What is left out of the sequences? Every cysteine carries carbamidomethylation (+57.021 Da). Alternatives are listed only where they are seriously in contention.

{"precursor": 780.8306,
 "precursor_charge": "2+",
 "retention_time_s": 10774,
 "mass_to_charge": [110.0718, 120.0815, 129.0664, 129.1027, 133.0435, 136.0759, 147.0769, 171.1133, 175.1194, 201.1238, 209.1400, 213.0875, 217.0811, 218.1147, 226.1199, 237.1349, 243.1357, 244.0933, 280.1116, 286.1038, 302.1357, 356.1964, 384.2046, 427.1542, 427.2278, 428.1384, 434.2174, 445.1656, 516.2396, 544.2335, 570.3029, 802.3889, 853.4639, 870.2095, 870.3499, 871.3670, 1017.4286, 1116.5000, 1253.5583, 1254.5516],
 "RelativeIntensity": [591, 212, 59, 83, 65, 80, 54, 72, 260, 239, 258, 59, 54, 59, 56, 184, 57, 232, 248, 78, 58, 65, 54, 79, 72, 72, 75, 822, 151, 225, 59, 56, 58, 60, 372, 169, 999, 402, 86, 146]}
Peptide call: CFHVFCFECVR (confidence 99%)
Formula: C69H97N19O17S3
Theoretical neutral mass: 1559.6472 Da
Species: Homo sapiens
Peak annotations:
110.0718 → imm(H)
120.0815 → imm(F)
133.0435 → a1
175.1194 → y1
209.1400 → internal HV-CO
237.1349 → internal HV
280.1116 → a2
384.2046 → internal FHV
427.1542 → b3-H2O
434.2174 → y3
445.1656 → b3
516.2396 → a4
544.2335 → b4
870.3499 → y6
1017.4286 → y7
1116.5000 → y8
1253.5583 → y9

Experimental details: Organism: Homo sapiens. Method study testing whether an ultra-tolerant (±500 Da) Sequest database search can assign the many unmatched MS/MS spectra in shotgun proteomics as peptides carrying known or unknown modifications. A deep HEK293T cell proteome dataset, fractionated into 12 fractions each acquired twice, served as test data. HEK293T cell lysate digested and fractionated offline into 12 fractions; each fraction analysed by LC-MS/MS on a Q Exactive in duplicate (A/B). Recorded for this sample: strain: HEK293T; material: cells; method: Q Exactive, data-dependent MS/MS. Digestion: trypsin. The data were collected using HCD fragmentation.